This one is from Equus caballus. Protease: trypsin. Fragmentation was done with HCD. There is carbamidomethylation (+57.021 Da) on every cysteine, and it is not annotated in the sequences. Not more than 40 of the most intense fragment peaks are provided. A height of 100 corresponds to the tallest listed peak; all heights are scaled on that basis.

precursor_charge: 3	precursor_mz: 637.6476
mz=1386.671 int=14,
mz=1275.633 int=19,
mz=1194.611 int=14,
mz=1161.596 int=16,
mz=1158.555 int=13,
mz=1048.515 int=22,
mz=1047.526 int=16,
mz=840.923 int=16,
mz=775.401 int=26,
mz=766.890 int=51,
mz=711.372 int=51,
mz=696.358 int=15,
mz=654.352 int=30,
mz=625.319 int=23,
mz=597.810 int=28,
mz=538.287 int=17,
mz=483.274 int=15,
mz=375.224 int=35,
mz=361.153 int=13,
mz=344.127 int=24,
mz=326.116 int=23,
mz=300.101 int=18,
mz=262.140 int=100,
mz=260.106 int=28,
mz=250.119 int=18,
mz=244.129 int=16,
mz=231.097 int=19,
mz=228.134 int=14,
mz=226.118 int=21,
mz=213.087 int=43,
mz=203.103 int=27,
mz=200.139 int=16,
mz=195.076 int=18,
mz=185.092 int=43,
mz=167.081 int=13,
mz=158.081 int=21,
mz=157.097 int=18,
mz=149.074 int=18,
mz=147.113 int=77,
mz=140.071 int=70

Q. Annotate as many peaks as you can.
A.
mz,ion
147.113,y1 +K
262.140,y2 +D
375.224,y3 +L
538.287,y4 +Y
625.319,y5 +S
696.358,y6 +A
483.274,y8++ +RL
1194.611,y10 +ND
597.810,y10++
654.352,y11++ +L
711.372,y12++ +N
775.401,y13++ +Q
840.923,y14++ +M
231.097,b2 +ET
244.129,y2-H2O
766.890,y13-NH3++
213.087,b2-H2O
344.127,b3-H2O
203.103,a2
200.139,int NL-CO
228.134,int NL
260.106,int MQ
361.153,int TMQ

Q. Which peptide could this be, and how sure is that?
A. ETMQNLNDRLASYLDK
Confidence in the match: secure

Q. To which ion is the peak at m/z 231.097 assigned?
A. m/z 231.097: b2, the first 2 residues (ET), charge 1+.

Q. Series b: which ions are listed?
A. b2.